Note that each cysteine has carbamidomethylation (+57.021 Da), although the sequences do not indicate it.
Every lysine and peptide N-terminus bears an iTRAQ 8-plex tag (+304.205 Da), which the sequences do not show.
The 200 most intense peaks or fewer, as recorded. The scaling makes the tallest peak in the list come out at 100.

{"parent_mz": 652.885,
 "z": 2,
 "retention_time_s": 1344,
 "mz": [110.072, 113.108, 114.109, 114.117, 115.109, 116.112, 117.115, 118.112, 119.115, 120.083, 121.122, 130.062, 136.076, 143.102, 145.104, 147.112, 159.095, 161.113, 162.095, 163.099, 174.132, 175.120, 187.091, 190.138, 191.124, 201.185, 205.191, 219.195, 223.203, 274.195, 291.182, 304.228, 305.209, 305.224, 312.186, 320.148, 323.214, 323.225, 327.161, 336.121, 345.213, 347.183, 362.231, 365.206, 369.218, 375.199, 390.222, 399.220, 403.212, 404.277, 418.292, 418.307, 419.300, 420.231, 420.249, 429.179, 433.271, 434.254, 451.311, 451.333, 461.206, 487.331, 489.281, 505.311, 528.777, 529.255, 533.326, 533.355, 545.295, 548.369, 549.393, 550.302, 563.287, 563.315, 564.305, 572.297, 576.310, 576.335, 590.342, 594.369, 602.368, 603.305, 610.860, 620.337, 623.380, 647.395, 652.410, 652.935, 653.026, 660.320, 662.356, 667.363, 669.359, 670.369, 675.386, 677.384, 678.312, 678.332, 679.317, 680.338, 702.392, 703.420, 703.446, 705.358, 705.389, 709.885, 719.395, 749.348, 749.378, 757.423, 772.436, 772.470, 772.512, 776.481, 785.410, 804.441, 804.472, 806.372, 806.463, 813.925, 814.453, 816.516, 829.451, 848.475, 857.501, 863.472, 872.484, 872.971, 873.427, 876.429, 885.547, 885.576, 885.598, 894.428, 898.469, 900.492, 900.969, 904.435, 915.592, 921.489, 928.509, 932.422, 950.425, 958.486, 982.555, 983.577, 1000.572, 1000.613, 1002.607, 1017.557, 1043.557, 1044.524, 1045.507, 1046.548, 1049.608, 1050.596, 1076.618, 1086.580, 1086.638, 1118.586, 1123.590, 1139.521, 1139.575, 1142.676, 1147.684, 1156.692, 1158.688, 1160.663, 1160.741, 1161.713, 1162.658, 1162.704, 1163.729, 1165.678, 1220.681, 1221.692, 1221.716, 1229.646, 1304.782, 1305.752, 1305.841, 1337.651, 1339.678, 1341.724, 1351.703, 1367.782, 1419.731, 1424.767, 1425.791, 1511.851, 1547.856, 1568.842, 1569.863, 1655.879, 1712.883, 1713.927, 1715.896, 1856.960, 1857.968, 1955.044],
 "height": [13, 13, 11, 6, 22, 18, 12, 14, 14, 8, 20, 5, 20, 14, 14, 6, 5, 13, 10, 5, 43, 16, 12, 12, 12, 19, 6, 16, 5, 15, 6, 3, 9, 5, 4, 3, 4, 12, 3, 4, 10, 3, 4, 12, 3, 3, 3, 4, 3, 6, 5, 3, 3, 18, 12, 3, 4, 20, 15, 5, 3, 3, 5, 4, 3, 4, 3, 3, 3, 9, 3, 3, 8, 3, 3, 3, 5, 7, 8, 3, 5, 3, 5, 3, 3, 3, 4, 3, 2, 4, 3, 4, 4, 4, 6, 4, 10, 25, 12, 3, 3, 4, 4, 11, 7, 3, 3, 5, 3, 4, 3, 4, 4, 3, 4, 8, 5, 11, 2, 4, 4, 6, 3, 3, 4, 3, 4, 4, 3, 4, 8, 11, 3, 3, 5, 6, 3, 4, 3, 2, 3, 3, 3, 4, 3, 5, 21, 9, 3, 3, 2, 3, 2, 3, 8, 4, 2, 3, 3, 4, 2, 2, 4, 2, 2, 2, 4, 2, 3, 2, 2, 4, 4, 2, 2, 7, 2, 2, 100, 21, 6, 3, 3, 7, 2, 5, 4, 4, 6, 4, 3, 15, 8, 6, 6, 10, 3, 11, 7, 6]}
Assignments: 175.120: y1 +R; 489.281: y4 +VSQ; 602.368: y5 +L; 772.470: y7 +GL; 885.547: y8 +I; 420.231: b1 +D; 533.326: b2 +I; 590.342: b3 +G; 703.420: b4 +L; 816.516: b5 +L; 915.592: b6 +V; 1002.607: b7 +S; 1304.782: parent; 113.108: reporter ion; 114.109: reporter ion; 114.117: reporter ion; 115.109: reporter ion; 116.112: reporter ion; 117.115: reporter ion; 118.112: reporter ion; 119.115: reporter ion; 121.122: reporter ion
Putative peptide: DIGLLVSQR
Estimated confidence: probable, 90%
Modified residues: only the fixed ones | Monoisotopic mass: 1303.7767 Da | Intensity explained: 23% | Cleavages seen: 8 of 8 | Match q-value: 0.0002 | Measured neutral mass: 1303.755 Da | Residues whose order the peaks leave open: none

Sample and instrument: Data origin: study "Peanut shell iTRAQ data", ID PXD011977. Taxonomy: Arachis hypogaea. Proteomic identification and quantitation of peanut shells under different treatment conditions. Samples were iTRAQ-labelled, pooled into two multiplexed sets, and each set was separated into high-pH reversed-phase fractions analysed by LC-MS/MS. The sample: run type: fraction series; material: shell; extract: high-pH reversed-phase peptide fraction; itraq channels: mixed treatment conditions. enzyme=trypsin. MS instrument: TripleTOF 5600.